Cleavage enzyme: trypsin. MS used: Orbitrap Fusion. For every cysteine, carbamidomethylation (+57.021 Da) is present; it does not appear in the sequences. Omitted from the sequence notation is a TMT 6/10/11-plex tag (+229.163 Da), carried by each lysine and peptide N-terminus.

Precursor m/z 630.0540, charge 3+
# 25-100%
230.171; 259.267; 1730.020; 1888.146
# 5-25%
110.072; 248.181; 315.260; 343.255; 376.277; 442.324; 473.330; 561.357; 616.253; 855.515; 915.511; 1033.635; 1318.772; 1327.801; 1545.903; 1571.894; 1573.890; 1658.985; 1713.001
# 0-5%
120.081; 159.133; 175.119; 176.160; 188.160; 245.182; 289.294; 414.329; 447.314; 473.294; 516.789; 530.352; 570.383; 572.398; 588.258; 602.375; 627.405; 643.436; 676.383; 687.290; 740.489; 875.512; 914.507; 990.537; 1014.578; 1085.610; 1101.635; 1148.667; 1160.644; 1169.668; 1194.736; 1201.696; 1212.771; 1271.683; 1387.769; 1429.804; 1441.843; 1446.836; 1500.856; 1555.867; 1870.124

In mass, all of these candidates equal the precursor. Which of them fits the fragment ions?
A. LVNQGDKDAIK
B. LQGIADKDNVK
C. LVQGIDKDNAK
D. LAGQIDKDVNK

Choice C (LVQGIDKDNAK). Ion types: b and y; matched: 6 for A, 3 for B, 18 for C and 3 for D.

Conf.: high, 99%
Peak annotations: y1 at 376.277, y2 at 447.314, y3 at 561.357, y4 at 676.383, y5 at 1033.635, y6 at 1148.667, y8 at 1318.772, y9 at 1446.836, y10 at 1545.903, b1 at 343.255, b2 at 442.324, b3 at 570.383, b4 at 627.405, b5 at 740.489, b6 at 855.515, b7 at 1212.771, b8 at 1327.801, b9 at 1441.843, y9-NH3 at 1429.804, a1 at 315.260, a2 at 414.329, p at 1888.146, cleaved tag at 230.171